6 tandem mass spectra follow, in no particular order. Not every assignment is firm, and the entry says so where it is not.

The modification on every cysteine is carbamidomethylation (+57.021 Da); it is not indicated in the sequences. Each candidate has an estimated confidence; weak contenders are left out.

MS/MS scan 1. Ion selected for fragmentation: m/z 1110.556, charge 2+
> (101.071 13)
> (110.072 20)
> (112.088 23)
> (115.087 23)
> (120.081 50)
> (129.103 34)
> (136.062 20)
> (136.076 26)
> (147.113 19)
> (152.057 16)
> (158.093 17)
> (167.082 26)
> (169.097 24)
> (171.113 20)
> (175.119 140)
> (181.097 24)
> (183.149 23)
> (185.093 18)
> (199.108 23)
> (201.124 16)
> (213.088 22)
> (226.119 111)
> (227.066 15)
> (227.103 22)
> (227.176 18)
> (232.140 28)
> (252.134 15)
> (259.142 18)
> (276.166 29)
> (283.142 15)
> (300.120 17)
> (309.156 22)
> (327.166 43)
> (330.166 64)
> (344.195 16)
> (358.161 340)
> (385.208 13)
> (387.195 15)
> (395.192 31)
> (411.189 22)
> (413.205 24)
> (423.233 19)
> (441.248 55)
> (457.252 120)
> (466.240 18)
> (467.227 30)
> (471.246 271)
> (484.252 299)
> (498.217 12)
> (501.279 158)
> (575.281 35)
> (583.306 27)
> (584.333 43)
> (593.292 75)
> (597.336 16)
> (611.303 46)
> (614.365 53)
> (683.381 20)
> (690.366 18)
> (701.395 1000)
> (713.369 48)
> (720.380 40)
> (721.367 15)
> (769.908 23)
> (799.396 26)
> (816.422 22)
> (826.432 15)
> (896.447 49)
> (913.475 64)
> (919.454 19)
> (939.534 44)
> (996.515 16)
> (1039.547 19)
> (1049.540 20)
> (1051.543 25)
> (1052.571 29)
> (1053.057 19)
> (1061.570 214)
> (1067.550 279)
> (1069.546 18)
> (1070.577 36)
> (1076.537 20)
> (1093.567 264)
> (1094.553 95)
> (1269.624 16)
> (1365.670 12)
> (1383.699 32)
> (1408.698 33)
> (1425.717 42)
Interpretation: [+42.0106]-SDLLILPSTTYRPPS[+79.9663]PQGR (confidence 98%)
Modified residues: acetylation on the N-terminus and phosphorylation on S15
Molecular formula: C95H155N26O33P
Cleavages seen: 6 of 18
Fragment annotation:
358.161 b_3
471.246 b_4
1061.570 p-H3PO4++
175.119 y_1
457.252 y_4
330.166 a_3
713.369 y_13-H3PO4++
939.534 y_17-H3PO4++
584.333 b_5
1425.717 y_13-H3PO4
720.380 y_7-H3PO4
232.140 y_2
136.076 imm Y
112.088 imm R-NH3
769.908 y_14-H3PO4++
1039.547 y_9-H3PO4
158.093 y_1-NH3
283.142 internal-PQG
227.066 b_2-H2O
101.071 imm Q

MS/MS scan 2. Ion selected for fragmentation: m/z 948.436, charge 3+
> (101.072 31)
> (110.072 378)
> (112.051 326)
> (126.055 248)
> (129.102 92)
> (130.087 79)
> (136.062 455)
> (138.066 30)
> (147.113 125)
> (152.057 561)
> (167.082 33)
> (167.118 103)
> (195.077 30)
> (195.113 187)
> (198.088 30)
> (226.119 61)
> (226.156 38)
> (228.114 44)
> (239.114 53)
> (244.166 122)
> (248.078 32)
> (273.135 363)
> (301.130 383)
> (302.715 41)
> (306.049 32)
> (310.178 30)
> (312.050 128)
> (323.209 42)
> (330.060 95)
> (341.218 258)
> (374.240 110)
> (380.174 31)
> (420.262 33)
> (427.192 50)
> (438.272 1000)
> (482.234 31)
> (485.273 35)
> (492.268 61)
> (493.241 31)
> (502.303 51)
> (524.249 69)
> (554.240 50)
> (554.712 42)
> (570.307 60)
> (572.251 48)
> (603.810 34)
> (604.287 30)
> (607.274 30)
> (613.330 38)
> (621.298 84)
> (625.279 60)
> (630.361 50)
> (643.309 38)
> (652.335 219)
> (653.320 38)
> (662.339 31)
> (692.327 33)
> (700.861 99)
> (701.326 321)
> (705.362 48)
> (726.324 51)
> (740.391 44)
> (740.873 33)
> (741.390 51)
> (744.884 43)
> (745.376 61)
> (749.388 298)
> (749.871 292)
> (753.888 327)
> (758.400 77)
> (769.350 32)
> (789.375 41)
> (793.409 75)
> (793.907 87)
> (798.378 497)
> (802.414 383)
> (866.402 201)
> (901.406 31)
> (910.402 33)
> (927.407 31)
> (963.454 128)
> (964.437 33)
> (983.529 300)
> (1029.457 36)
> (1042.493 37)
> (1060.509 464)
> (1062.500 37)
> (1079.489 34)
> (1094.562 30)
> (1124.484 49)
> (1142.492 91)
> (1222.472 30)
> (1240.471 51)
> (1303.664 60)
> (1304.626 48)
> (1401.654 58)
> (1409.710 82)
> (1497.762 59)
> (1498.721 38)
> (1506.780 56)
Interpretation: TMTHTAT[+79.9663]SNTNPPPSNQPQQQQGGIK (confidence 35%); alternatively TMTHTATS[+79.9663]NTNPPPSNQPQQQQGGIK (confidence 30%); alternatively T[+79.9663]MTHTATSNTNPPPSNQPQQQQGGIK (confidence 10%); alternatively TMTHTATSNT[+79.9663]NPPPSNQPQQQQGGIK (confidence 5%)
Fragment annotation (top candidate):
802.414 y_15++
110.072 imm H
753.888 y_14++
983.529 y_9
147.113 y_1
374.240 y_4
129.102 y_1-H2O
1142.492 b_11-H3PO4
793.907 y_15-NH3++
621.298 internal-PPPSNQ
1409.710 y_13
130.087 y_1-NH3
793.409 y_15-H2O++
524.249 internal-PPSNQ
492.268 y_9++
745.376 y_14-NH3++
625.279 b_6-H2O
1506.780 y_14
741.390 y_7-NH3
502.303 y_5
726.324 b_7-H3PO4
1240.471 b_11
554.240 b_5-H2O
427.192 internal-NTNP
630.361 y_6
705.362 y_13++
572.251 b_5
744.884 y_14-H2O++
554.712 b_10-H2O++
485.273 y_5-NH3
101.072 imm Q
493.241 internal-PPPSN
482.234 internal-QPQQ
927.407 b_9-H3PO4
1094.562 y_10-NH3

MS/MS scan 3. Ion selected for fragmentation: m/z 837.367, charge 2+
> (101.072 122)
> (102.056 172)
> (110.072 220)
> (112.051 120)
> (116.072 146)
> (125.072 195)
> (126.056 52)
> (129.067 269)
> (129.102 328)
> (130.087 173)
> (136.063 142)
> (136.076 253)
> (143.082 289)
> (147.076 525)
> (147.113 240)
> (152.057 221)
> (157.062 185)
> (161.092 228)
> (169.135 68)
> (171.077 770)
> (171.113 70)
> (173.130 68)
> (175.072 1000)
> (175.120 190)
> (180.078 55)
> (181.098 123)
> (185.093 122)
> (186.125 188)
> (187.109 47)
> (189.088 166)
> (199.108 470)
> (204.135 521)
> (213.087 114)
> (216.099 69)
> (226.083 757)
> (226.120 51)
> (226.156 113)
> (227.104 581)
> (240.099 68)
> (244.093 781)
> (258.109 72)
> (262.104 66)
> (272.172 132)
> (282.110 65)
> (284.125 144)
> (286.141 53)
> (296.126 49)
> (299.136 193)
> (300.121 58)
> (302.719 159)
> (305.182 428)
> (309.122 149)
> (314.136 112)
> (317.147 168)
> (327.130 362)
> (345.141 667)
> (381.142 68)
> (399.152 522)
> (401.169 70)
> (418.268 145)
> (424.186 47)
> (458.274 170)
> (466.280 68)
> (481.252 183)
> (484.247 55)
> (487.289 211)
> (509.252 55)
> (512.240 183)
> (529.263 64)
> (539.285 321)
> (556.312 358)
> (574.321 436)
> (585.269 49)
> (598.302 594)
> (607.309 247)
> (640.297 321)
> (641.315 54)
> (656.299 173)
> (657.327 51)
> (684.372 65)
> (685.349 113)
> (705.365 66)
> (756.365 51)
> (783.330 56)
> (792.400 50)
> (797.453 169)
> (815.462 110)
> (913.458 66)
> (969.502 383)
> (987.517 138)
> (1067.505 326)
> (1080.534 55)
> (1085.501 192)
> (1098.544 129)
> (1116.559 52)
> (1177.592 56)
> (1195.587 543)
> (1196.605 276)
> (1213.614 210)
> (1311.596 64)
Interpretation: SSSTPEGDLQSS[+79.9663]LTGK (confidence 95%)
Modified residues: phosphorylation on S12
Molecular formula: C64H109N18O32P
Cleavages seen: 9 of 15
Fragment annotation:
175.072 b_2
244.093 b_3-H2O
345.141 b_4-H2O
147.076 a_2
399.152 internal-PEGD
204.135 y_2
574.321 y_6-H3PO4
305.182 y_3
129.102 y_1-H2O
640.297 internal-PEGDLQ
607.309 y_12-H3PO4++
147.113 y_1
487.289 y_5-H3PO4
1213.614 y_12-H3PO4
1085.501 y_10
186.125 y_2-H2O
157.062 b_2-H2O
512.240 internal-PEGDL
130.087 y_1-NH3
656.299 y_12++
102.056 imm E
418.268 y_4
284.125 internal-PEG
987.517 y_10-H3PO4
101.072 imm Q
815.462 y_8-H3PO4
262.104 b_3
1311.596 y_12
783.330 y_7-NH3
286.141 internal-STP
1116.559 y_11-H3PO4
585.269 y_5
187.109 y_2-NH3

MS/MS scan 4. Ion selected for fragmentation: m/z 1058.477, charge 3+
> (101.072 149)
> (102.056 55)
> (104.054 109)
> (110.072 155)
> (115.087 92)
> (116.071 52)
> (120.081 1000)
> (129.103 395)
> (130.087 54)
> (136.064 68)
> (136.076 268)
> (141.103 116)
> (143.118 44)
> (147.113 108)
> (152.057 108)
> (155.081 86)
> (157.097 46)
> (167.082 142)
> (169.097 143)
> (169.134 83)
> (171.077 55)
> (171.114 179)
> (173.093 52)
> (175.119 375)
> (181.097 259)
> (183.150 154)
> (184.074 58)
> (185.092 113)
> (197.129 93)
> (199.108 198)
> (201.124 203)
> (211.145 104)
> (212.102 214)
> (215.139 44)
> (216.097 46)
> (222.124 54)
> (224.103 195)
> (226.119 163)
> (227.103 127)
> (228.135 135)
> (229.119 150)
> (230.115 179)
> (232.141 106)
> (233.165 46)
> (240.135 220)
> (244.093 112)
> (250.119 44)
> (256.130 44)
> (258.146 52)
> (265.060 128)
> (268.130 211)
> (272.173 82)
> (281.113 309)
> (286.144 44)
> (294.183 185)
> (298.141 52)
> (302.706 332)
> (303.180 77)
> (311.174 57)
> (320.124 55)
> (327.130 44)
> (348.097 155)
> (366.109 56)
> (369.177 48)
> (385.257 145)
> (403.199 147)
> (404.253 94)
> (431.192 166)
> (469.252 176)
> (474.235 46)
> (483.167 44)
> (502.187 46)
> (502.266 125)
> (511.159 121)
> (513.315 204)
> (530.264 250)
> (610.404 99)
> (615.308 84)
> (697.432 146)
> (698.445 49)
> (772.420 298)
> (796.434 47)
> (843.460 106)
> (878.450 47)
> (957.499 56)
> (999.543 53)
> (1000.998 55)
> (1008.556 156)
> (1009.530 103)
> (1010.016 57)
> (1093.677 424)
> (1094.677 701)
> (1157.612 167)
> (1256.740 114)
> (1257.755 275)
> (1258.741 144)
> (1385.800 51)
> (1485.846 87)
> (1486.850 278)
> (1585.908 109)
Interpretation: RDDDSDS[+79.9663]MTSSSVELPTIVTNAPEAASGLK (confidence 10%); alternatively RDDDSDSMTSS[+79.9663]SVELPTIVTNAPEAASGLK (confidence 10%); alternatively RDDDSDSMT[+79.9663]SSSVELPTIVTNAPEAASGLK (confidence 10%); alternatively RDDDSDSMTSSS[+79.9663]VELPTIVTNAPEAASGLK (confidence 10%)
Fragment annotation (top candidate):
129.103 y_1-H2O
772.420 y_8
1157.612 y_12
104.054 imm M
147.113 y_1
843.460 y_9
404.253 y_4
957.499 y_10
102.056 imm E
130.087 y_1-NH3
502.187 b_4

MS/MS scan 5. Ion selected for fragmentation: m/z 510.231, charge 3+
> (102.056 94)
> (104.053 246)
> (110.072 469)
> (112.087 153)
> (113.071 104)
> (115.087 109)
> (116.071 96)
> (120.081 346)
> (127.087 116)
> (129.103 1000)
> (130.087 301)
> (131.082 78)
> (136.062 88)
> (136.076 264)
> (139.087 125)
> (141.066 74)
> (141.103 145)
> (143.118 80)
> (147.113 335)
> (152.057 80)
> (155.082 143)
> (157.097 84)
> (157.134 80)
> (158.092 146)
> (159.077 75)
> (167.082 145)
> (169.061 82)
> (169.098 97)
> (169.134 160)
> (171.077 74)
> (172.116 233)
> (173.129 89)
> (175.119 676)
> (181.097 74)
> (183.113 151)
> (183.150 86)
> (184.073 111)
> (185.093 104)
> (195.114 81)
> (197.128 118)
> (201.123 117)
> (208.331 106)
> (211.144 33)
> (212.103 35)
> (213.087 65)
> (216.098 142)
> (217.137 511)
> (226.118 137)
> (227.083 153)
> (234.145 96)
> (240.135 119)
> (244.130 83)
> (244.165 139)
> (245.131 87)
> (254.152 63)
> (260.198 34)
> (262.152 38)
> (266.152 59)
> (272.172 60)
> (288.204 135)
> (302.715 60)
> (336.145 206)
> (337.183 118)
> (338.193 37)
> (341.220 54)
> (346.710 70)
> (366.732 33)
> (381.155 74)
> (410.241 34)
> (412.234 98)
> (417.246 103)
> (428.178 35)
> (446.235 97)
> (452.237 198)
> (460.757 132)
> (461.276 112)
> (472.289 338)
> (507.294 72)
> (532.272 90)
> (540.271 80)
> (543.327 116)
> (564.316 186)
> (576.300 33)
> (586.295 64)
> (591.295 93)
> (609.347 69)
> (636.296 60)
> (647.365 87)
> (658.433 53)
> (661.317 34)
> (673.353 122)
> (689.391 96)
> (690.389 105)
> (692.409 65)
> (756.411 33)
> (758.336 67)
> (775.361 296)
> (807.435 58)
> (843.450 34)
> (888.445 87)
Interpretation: ASTGS[+79.9663]TTSFHPLSR (confidence 55%); alternatively ASTGST[+79.9663]TSFHPLSR (confidence 20%); alternatively ASTGSTT[+79.9663]SFHPLSR (confidence 10%); alternatively AST[+79.9663]GSTTSFHPLSR (confidence 5%)
Fragment annotation (top candidate):
175.119 y_1
110.072 imm H
120.081 imm F
472.289 y_4
112.087 imm R-NH3
158.092 y_1-NH3
131.082 a_2
159.077 b_2
141.066 b_2-H2O
609.347 y_5
586.295 y_11-H3PO4++
262.152 y_2
843.450 y_7
756.411 y_6

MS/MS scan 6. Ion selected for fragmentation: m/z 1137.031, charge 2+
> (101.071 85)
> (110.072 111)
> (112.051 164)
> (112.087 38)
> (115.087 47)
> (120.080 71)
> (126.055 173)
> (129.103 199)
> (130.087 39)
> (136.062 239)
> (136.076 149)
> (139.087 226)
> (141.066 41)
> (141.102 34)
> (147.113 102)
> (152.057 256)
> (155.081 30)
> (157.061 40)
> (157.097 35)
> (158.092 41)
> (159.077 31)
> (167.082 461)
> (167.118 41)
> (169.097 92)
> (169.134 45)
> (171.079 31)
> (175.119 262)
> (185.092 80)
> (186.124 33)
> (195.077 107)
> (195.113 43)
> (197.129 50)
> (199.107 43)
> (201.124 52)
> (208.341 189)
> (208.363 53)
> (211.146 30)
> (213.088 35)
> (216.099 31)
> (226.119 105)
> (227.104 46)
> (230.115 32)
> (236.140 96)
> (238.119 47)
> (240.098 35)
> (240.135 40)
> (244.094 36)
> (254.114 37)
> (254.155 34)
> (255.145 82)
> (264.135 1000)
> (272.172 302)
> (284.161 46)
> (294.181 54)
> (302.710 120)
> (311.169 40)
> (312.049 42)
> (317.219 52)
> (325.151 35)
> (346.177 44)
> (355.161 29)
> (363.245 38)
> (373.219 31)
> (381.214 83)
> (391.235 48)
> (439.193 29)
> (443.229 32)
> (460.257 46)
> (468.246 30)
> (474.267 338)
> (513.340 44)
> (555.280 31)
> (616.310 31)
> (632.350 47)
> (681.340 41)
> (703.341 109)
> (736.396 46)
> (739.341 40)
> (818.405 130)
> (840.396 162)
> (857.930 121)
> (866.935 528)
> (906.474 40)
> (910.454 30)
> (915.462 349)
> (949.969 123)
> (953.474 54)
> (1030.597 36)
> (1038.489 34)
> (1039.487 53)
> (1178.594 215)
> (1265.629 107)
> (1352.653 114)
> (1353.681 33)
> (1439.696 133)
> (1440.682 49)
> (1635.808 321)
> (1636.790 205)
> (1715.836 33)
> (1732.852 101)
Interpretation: IYS[+79.9663]PPPVSSSPQLHNDTTPR (confidence 99%)
Modified residues: phosphorylation on S3
Molecular formula: C96H150N27O35P
Cleavages seen: 14 of 19
Fragment annotation:
866.935 y_16++
915.462 y_17++
474.267 y_4
1635.808 y_15
272.172 y_2
175.119 y_1
1178.594 y_10
840.396 y_7
136.076 imm Y
1439.696 y_13
818.405 y_15++
949.969 y_18-H3PO4++
857.930 y_16-H2O++
1352.653 y_12
110.072 imm H
703.341 y_6
1265.629 y_11
1732.852 y_16
101.071 imm Q
381.214 internal-PPVS
255.145 y_2-NH3
294.181 internal-PPV
953.474 y_8
391.235 internal-PPPV
284.161 internal-PVS
736.396 b_7-H3PO4
346.177 b_3-H3PO4
158.092 y_1-NH3
112.087 imm R-NH3
1715.836 y_16-NH3
443.229 b_4-H3PO4
555.280 internal-PPVSSS
373.219 y_3
468.246 internal-PPVSS

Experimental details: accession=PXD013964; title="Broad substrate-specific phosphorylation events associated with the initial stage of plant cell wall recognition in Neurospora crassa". The sample was taken from Neurospora crassa. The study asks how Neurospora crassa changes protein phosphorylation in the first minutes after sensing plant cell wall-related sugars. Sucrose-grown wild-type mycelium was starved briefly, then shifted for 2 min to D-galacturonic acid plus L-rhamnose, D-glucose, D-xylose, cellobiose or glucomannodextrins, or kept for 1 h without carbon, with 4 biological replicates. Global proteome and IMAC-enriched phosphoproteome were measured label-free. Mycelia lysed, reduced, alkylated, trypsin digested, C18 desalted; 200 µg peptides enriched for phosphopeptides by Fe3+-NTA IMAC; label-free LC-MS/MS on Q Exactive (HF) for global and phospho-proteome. The protease used was trypsin.